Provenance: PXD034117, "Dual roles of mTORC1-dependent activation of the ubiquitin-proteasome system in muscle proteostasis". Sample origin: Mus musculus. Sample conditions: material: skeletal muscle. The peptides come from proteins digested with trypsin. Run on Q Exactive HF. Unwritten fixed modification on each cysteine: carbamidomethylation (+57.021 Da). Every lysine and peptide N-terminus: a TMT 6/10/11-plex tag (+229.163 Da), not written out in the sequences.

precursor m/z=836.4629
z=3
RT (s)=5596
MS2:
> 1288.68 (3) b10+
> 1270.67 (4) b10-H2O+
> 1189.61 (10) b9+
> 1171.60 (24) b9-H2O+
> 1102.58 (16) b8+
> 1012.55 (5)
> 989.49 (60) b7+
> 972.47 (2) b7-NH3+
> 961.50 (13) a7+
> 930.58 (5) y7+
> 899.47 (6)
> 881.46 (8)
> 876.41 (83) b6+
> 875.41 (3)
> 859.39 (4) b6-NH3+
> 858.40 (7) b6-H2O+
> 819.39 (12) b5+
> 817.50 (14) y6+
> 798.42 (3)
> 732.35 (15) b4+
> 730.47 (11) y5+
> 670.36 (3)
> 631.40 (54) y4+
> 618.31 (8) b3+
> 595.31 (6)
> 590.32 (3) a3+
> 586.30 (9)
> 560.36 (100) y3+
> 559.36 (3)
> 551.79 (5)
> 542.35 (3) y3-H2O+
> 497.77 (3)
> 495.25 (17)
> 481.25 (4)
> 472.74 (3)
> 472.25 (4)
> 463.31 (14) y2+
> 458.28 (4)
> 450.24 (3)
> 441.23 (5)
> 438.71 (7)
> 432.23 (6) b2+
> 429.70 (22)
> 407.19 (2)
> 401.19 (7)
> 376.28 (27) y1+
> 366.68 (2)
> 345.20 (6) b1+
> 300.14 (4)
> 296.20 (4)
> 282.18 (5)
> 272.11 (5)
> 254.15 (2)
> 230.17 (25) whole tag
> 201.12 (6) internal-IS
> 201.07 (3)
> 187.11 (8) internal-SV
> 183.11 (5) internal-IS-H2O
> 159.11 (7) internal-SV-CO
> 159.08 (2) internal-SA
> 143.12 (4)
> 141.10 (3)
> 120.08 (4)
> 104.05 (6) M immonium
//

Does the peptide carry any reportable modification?
No, none to report.

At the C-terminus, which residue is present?
That is lysine (K).

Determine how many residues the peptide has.
20 residues.

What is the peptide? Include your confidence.
DSWNSGIISVMSALSVAPSK [99%]

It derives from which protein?
MICOS complex subunit MIC13 (Micos13, Q8R404), residues 83 to 102.

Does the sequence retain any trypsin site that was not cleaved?
None were missed.

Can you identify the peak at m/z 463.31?
The ion y2+ accounts for m/z 463.31: the last 2 residues (SK), charge 1+.